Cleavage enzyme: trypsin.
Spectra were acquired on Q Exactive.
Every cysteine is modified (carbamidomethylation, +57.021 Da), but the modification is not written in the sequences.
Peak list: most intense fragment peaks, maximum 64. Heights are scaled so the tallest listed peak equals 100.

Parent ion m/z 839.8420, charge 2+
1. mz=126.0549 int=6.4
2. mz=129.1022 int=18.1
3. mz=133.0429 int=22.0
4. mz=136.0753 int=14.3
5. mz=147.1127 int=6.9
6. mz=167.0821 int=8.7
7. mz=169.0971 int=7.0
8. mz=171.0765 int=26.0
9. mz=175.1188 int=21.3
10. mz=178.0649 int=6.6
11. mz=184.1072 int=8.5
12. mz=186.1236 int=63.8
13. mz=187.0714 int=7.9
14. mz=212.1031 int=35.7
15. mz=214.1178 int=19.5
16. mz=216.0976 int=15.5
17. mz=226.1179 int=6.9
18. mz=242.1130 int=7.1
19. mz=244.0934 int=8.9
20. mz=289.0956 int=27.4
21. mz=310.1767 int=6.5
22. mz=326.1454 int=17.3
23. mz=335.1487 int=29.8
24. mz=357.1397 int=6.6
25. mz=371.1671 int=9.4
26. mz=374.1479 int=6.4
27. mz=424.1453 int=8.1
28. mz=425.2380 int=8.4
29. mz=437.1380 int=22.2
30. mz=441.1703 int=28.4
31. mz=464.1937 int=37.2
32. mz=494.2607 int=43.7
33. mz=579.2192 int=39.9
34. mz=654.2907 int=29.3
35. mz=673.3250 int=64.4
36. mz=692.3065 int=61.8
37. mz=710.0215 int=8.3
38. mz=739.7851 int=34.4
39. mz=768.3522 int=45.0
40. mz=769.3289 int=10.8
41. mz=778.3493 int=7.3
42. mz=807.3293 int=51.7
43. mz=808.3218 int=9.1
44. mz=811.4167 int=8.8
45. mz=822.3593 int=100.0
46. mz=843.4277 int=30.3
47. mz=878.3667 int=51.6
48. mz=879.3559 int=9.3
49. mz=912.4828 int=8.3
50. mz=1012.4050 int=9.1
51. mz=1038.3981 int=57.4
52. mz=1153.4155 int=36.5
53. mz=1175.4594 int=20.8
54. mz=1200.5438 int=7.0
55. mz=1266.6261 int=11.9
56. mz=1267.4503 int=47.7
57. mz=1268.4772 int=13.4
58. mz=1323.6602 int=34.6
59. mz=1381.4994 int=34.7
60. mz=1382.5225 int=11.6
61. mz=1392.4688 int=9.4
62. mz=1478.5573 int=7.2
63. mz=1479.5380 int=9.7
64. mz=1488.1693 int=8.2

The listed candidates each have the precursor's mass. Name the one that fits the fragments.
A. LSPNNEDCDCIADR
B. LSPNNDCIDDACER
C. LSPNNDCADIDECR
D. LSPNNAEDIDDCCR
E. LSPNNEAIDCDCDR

Option C. Matched fragment ions of the b and y series: 6 for A, 9 for B, 12 for C, 7 for D and 6 for E.

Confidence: confident, 99%
Fragment annotation:
133.0429 → C(cam) immonium
175.1188 → y1
326.1454 → internal-PNN
335.1487 → y2
441.1703 → internal-PNND
464.1937 → y3
579.2192 → y4
692.3065 → y5
739.7851 → y12++
807.3293 → y6
878.3667 → y7
1038.3981 → y8
1153.4155 → y9
1381.4994 → y11
1478.5573 → y12